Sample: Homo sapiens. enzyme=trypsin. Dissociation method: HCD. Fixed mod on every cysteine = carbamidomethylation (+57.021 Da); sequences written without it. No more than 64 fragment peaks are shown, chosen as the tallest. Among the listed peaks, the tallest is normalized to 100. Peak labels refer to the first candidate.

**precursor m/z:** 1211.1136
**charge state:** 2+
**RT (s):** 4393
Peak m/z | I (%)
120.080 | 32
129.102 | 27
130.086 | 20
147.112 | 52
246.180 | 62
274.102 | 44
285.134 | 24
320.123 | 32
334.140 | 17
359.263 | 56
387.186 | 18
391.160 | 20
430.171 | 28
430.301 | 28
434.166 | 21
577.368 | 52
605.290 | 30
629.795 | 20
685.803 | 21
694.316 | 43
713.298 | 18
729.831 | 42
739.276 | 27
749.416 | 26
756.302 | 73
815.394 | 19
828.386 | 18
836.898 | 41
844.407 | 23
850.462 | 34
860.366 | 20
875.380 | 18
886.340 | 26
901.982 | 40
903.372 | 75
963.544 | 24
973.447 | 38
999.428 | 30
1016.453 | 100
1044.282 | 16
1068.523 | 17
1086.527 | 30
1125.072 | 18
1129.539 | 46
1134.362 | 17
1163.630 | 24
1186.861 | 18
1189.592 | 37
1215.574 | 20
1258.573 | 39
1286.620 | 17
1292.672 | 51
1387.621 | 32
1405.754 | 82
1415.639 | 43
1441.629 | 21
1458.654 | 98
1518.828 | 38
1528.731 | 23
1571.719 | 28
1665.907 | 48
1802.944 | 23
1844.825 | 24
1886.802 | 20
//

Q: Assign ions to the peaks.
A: {"y1 +K": 147.11, "y2 +V": 246.18, "y3 +L": 359.26, "y4 +A": 430.30, "y5 +F": 577.37, "y7 +GD": 749.42, "y8 +T": 850.46, "y9 +I": 963.54, "y11 +EA": 1163.63, "y12 +E": 1292.67, "y13 +L": 1405.75, "y14 +I": 1518.83, "y15 +F": 1665.91, "y16 +H": 1802.94, "y16^2": 901.98, "y20^2": 1125.07, "b2 +[+43.0058]-EF": 320.12, "b3 +N": 434.17, "b6 +GQH": 756.30, "b7 +F": 903.37, "b8 +I": 1016.45, "b9 +L": 1129.54, "b10 +E": 1258.57, "b10^2": 629.80, "b11 +E": 1387.62, "b11^2": 694.32, "b12 +A": 1458.65, "b12^2": 729.83, "b14^2 +IT": 836.90, "b16 +GD": 1844.83, "y1-H2O": 129.10, "y1-NH3": 130.09, "b6-NH3": 739.28, "b7-NH3": 886.34, "b8-NH3": 999.43, "b11-NH3^2": 685.80, "b12-NH3": 1441.63, "b14-NH3^2": 828.39, "a7": 875.38, "int. TGD": 274.10, "int. HF": 285.13, "int. DFA": 334.14, "int. ITGD": 387.19, "int. GDFA": 391.16, "immonium F": 120.08}

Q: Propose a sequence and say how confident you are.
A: [+43.0058]-EFNGQHFILEEAITGDFALVK
Confidence: 0.99
Could also be: n/a

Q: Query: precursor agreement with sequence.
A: Expected m/z 1211.1079; deviation +4.7 ppm.